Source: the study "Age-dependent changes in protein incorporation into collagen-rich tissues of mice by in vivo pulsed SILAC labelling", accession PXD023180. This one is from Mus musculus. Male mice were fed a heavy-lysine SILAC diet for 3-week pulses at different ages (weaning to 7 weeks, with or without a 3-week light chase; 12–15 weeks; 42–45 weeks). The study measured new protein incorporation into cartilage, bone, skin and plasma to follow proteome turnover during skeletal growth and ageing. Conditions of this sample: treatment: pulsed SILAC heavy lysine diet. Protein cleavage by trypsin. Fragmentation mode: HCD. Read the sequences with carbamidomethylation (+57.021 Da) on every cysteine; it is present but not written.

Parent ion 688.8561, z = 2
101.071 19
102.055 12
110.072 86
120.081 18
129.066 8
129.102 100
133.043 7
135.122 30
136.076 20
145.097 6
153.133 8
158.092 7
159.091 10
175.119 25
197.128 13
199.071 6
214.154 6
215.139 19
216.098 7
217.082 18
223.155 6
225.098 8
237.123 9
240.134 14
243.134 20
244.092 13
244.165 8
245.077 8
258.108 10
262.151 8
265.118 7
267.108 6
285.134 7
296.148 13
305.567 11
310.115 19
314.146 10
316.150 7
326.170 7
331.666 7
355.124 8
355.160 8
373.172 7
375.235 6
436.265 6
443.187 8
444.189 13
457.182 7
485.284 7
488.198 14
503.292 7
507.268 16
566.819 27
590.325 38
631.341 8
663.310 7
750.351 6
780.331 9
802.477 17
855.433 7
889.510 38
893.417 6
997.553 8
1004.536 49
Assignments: 101.071 -> imm Q; 102.055 -> imm E; 158.092 -> y1-NH3; 175.119 -> y1; 217.082 -> a2; 245.077 -> b2; 262.151 -> y2; 316.150 -> internal DSL; 355.160 -> b3-H2O; 373.172 -> b3; 375.235 -> y3; 485.284 -> y4-H2O; 488.198 -> b4; 503.292 -> y4; 566.819 -> y10++; 590.325 -> y5; 631.341 -> y11++; 802.477 -> y7; 889.510 -> y8; 1004.536 -> y9
Possible peptides: {"DEKDSLVSQLSR": 0.99}
Modified residues: none | Formula: C56H97N17O23 | Matched intensity: 34% | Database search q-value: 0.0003 | Species: Mus musculus | Observed mass: 1375.698 Da | Termini: one end was not made by the enzyme | Order not fixed by the main ion series: L6-V7